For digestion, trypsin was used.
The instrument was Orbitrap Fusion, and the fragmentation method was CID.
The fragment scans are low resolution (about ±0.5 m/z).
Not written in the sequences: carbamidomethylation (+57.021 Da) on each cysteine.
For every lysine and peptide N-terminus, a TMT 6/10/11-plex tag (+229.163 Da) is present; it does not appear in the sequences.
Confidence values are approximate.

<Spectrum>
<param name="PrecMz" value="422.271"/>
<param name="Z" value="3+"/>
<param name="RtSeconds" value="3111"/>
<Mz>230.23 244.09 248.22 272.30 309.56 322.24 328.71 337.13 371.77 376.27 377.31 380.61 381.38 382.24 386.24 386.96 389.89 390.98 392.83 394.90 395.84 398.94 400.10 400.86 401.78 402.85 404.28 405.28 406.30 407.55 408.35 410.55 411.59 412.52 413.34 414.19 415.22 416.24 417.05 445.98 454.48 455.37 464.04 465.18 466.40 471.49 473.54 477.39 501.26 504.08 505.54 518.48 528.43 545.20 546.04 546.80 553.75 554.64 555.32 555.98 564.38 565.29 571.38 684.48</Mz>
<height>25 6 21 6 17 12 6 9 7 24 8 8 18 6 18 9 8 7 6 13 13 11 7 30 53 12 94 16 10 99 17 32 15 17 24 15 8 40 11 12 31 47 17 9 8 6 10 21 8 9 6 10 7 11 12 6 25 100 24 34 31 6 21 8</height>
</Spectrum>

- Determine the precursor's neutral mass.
  Result 1263.791 Da; calc: (m/z − 1.00728) × 3.

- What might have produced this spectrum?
  RTTLSTK [firm]

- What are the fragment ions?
  * 376.27 = y1+
* 477.39 = y2+
* 564.38 = y3+
* 389.89 = y5++
* 386.24 = b1+
* 394.90 = b5++
* 571.38 = b3-NH3+
* 416.24 = prec-H2O+++
* 377.31 = y1+ iso1
* 565.29 = y3+ iso1

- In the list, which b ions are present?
  b1 and b5.

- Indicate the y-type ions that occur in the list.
  y1, y2, y3 and y5.

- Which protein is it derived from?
  Wings apart-like protein homolog (WAPL, Q7Z5K2), residues 28 to 34.

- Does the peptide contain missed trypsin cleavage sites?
  1, C-terminal to R1.